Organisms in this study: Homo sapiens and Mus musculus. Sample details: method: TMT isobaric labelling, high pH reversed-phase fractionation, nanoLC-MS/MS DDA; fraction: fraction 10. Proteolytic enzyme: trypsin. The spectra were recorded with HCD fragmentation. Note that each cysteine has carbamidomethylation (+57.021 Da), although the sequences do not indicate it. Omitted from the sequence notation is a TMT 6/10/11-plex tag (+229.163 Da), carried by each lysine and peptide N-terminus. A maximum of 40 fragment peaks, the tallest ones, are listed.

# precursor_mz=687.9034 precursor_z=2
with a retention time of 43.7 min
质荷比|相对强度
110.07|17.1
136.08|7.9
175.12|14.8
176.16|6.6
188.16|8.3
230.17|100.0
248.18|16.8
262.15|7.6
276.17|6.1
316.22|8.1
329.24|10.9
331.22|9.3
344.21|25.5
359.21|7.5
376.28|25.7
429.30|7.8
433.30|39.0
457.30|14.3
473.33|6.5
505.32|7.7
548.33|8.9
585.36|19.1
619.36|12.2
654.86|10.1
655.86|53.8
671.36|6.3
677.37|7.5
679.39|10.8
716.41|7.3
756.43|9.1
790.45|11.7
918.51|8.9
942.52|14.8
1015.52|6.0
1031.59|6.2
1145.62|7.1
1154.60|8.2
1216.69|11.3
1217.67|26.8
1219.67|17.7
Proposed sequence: NIQLEDGK, very strong
Mass error: +0.2 ppm | Matched intensity: 50% | Residues the ladder does not order: none
Ion assignments: cleaved tag = 230.17, a1 = 316.22, b1 = 344.21, y1 = 376.28, a2 = 429.30, y2 = 433.30, b2 = 457.30, y3 = 548.33, b3 = 585.36, y4 = 677.37, precursor-17(2+) = 679.39, y5 = 790.45, y6 = 918.51, b6 = 942.52, y7 = 1031.59